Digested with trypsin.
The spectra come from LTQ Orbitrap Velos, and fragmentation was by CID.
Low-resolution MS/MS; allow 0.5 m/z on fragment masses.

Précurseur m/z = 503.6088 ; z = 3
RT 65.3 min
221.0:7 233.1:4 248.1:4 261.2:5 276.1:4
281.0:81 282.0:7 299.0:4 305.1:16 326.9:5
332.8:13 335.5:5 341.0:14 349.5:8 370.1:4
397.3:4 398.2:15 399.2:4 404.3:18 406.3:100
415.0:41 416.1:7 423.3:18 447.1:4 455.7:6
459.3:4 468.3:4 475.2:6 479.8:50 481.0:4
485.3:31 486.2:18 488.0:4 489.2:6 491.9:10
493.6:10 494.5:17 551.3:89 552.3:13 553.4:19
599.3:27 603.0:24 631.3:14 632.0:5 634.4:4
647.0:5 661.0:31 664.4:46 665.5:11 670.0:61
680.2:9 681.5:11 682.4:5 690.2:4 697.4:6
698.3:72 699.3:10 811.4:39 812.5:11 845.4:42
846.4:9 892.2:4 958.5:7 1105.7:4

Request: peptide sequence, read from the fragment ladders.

Taking the precursor at m/z 503.6088 with its charge of 3+, we get a neutral mass of 1507.805 Da.

The y series is read from the C-terminus and starts from water plus a proton (19.018):
y2 248.1: +229.1 = perhaps D + N, or K/Q + T (order unknown)
y3 305.1: +57.0 = G
y4 404.3: +99.2 = V
y5 551.3: +147.0 = F
y6 664.4: +113.1 = L/I
y7 811.4: +147.0 = F
From: last y ion; to: whole peptide (MH+); difference: 697.4 = a gap that this step does not resolve

Reading from the N-terminal end, the b series starts at a proton (1.007):
b? 370.1: +369.1 = a gap that this step does not resolve
b? 485.3: +115.2 = D
b? 599.3: +114.0 = possibly N, or G + G
b? 698.3: +99.0 = V
b? 845.4: +147.1 = F
b? 958.5: +113.1 = L/I
b? 1105.7: +147.2 = F

The steps fix {369.1}D{114.0}VFLFVG{229.1}, where a mass stands for residues that they leave open. Leu and Ile weigh the same, so both are written L.

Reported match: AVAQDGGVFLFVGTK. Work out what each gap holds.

AVAQ accounts for the 369.1 gap (calc. 369.201).
GG accounts for the 114.0 gap (calc. 114.043).
TK accounts for the 229.1 gap (calc. 229.143).
The peptide's calculated mass is 1507.803 Da.

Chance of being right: 99%
Fragment assignments:
ion	m/z
y2	248.1
y5^2	276.1
y3	305.1
y6^2	332.8
b8-H2O^2	341.0
b8^2	349.5
b4	370.1
y7-H2O^2	397.3
y4	404.3
y7^2	406.3
b9^2	423.3
b5-NH3	468.3
b10^2	479.8
b5	485.3
y5	551.3
y5 isotope	552.3
b11^2	553.4
b7	599.3
b12^2	603.0
b13^2	631.3
y12^2	634.4
y13-H2O^2	661.0
y6	664.4
y6 isotope	665.5
y13^2	670.0
b8	698.3
b8 isotope	699.3
y7	811.4
y7 isotope	812.5
b9	845.4
b9 isotope	846.4
b10	958.5
b11	1105.7